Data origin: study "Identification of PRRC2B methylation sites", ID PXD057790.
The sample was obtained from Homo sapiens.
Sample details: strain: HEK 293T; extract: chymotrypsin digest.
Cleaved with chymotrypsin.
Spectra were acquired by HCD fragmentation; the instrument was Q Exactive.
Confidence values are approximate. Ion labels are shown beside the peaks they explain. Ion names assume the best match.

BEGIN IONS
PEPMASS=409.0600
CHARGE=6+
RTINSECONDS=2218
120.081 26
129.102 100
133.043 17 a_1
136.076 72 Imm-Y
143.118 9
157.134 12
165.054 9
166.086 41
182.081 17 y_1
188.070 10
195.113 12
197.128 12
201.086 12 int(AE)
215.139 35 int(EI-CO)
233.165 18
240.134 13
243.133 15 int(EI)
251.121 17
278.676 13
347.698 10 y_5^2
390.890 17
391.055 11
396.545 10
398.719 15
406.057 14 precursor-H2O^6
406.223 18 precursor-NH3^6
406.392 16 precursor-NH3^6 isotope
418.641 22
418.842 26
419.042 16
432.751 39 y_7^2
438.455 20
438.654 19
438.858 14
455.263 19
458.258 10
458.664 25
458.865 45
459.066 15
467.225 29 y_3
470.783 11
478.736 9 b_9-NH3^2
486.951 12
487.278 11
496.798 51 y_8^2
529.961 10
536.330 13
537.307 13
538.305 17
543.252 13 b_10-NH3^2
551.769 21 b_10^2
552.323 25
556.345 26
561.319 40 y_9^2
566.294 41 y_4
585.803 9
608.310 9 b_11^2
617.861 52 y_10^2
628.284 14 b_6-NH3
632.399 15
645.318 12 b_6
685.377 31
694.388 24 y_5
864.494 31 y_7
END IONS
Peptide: C(cam)TVRGAKAEEILEKGLKVREY, confident
Modifications: carbamidomethylation on C1 | Backbone bonds with an ion: 10 of 20 | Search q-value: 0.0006 | Taxon: Homo sapiens | Residues the ladder does not order: C1-A6, K7-E10, G15-L16, R19-E20